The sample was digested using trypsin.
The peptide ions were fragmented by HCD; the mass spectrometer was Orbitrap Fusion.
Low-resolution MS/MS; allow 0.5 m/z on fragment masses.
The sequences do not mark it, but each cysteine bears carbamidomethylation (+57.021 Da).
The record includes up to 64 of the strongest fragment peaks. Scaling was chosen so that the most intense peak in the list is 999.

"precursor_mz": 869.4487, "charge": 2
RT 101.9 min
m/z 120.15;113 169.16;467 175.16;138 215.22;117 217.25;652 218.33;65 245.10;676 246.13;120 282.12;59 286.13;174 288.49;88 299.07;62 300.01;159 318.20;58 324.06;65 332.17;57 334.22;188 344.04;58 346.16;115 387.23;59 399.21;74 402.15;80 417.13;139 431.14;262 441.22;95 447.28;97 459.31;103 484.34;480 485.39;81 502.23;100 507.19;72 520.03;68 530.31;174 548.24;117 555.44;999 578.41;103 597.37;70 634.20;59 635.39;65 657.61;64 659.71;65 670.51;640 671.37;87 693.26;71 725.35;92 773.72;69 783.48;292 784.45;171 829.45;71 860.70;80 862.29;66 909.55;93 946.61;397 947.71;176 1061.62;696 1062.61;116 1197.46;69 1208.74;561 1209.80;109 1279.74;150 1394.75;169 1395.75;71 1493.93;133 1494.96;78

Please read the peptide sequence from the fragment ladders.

Precursor at m/z 869.4487 and 2+, hence neutral mass 1736.883 Da.

From the C-terminus, the y series, with water plus one proton (19.018) as its origin:
y1 175.16: +156.14 = R
y3 387.23: +212.07 = possibly D + P, or L/I + V (order not shown)
y4 484.34: +97.11 = P
y5 555.44: +71.10 = A
y6 670.51: +115.07 = D
y7 783.48: +112.97 = L/I
y8 946.61: +163.13 = Y
y9 1061.62: +115.01 = D
y10 1208.74: +147.12 = F
y11 1279.74: +71.00 = A
y12 1394.75: +115.01 = D
y13 1493.93: +99.18 = V
From the last y ion up to MH+: 243.96 = possibly D + E, or F + P, or L/I + M, or M(+15.99) + P (order not shown)

Starting from a proton (1.007), the b series reads from the N-terminus:
b2 245.10: +244.09 = possibly D + E, or F + P, or L/I + M, or M(+15.99) + P (order not shown)
b4 459.31: +214.21 = possibly D + V, or L/I + T (order not shown)
b5 530.31: +71.00 = A

From these steps alone: <244.09>VDAFDYLDAP<212.07>R. Read L as L or I.

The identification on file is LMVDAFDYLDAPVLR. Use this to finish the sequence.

244.09 = LM (calculated 244.125)
212.07 = VL (calculated 212.152)
The whole peptide comes to 1736.881 Da, against 1736.883 measured.

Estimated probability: 0.99
Peak identities: 175.16 -> y1 +R; 387.23 -> y3 +VL; 484.34 -> y4 +P; 555.44 -> y5 +A; 670.51 -> y6 +D; 783.48 -> y7 +L; 946.61 -> y8 +Y; 1061.62 -> y9 +D; 1208.74 -> y10 +F; 1279.74 -> y11 +A; 1394.75 -> y12 +D; 1493.93 -> y13 +V; 245.10 -> b2 +LM; 459.31 -> b4 +VD; 530.31 -> b5 +A; 441.22 -> b4-H2O; 217.25 -> a2; 502.23 -> a5; 860.70 -> p-H2O^2+; 120.15 -> immonium F; 485.39 -> y4 isotope; 671.37 -> y6 isotope; 784.45 -> y7 isotope; 947.71 -> y8 isotope; 1062.61 -> y9 isotope; 1209.80 -> y10 isotope; 1395.75 -> y12 isotope; 1494.96 -> y13 isotope